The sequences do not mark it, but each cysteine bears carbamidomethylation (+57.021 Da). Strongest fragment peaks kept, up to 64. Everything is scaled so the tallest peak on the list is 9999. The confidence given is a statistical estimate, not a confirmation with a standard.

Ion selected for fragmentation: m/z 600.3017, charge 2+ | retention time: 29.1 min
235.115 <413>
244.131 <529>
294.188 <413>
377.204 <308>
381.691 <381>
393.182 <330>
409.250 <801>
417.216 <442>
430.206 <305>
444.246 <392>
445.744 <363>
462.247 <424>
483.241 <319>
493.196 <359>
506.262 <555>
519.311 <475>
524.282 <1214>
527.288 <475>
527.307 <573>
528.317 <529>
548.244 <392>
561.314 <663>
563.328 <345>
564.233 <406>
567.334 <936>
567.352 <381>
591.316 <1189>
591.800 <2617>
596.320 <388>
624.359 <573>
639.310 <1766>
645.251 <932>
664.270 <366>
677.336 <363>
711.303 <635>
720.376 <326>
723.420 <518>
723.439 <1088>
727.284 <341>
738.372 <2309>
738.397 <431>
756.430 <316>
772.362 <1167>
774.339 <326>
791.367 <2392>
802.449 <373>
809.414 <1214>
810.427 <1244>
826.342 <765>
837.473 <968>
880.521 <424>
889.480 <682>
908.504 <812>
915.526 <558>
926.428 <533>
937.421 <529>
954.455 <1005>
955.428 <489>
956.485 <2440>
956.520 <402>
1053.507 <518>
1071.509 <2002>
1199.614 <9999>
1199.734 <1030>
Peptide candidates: {"KDFAVDDYVK": "99%"}
Elemental formula: C55H82N12O18
Mass error: +1.5 ppm
Matched intensity: 55%
Bonds covered: 8 of 9
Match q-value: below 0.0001
Residues the ladder does not order: Y8-V9
Marked peaks:
mz,ion
409.250,y3
524.282,y4
639.310,y5
738.372,y6
809.414,y7
956.485,y8
1071.509,y9
244.131,b2
462.247,b4
561.314,b5
791.367,b7
1053.507,b9
506.262,y4-H2O
720.376,y6-H2O
774.339,b7-NH3
937.421,b8-NH3
591.800,precursor-NH3²⁺
1199.614,precursor
493.196,VDDY internal

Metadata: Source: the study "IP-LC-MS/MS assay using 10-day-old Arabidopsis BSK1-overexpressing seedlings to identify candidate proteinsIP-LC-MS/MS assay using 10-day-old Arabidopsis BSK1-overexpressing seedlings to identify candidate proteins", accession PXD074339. Material from Arabidopsis thaliana was analysed. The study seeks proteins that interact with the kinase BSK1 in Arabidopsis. The digesting enzyme was trypsin. Fragment spectra were generated by CID and measured on timsTOF Pro.